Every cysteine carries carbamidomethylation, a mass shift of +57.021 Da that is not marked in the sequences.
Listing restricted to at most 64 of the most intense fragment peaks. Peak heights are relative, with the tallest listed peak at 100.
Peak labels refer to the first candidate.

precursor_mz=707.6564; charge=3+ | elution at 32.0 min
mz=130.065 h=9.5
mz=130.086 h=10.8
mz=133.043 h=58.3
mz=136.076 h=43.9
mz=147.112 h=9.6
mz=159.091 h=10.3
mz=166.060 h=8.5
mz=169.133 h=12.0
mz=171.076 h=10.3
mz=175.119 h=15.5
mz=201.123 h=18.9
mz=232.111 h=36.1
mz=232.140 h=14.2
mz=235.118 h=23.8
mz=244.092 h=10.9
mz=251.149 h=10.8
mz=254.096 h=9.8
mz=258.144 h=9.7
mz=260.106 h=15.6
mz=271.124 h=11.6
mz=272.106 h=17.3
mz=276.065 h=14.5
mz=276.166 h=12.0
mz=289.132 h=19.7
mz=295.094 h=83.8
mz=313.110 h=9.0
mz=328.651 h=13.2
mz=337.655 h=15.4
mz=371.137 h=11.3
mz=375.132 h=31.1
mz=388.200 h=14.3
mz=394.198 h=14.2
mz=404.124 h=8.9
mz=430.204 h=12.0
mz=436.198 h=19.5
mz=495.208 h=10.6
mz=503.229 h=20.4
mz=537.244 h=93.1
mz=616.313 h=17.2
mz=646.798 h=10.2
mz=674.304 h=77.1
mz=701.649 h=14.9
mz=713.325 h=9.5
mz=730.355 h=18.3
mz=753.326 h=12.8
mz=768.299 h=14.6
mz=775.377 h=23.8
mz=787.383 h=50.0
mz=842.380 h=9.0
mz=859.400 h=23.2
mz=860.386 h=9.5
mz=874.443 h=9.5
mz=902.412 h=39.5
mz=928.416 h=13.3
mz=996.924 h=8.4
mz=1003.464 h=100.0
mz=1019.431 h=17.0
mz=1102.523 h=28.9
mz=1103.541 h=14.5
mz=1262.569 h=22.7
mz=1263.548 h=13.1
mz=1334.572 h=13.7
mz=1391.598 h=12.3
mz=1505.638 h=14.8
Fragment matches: y1+ +R 175.119 | y2+ +T 276.166 | y3+ +C 436.198 | y4+ +T 537.244 | y5+ +H 674.304 | y5++ 337.655 | y6+ +L 787.383 | y6++ 394.198 | y7+ +D 902.412 | y8+ +T 1003.464 | y9+ +V 1102.523 | y10+ +C 1262.569 | y11+ +E 1391.598 | y12+ +N 1505.638 | y12++ 753.326 | y16++ 996.924 | b2+ +KC 289.132 | b3+ +V 388.200 | b4+ +D 503.229 | b5+ +I 616.313 | b6+ +N 730.355 | b7+ +E 859.400 | b7++ 430.204 | b8+ +C 1019.431 | b11+ +VTD 1334.572 | y5-H2O++ 328.651 | b2-H2O+ 271.124 | b2-NH3+ 272.106 | b6-NH3+ 713.325 | b7-NH3+ 842.380 | precursor-H2O+++ 701.649 | internal VT 201.123 | internal CV-CO 232.111 | internal NE 244.092 | internal LH 251.149 | internal CV 260.106 | internal CVD 375.132 | internal NEC 404.124 | immonium C(cam) 133.043
Matches:
  KCVDINECVTDLHTCTR (0.99)
Modifications: only the fixed ones; Calculated mass: 2119.9449 Da; Intensity explained: 70%; Backbone bonds with an ion: 16 of 16; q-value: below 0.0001; Protein match: Fibulin-2 (Fbln2, P37889); Residues: 753-769; Protein's organism: Mus musculus; Observed mass: 2119.947 Da; Order not shown by the fragments: none

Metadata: Source organism: Mus musculus. Digestion enzyme: trypsin. How were the spectra acquired? On Q Exactive, using HCD.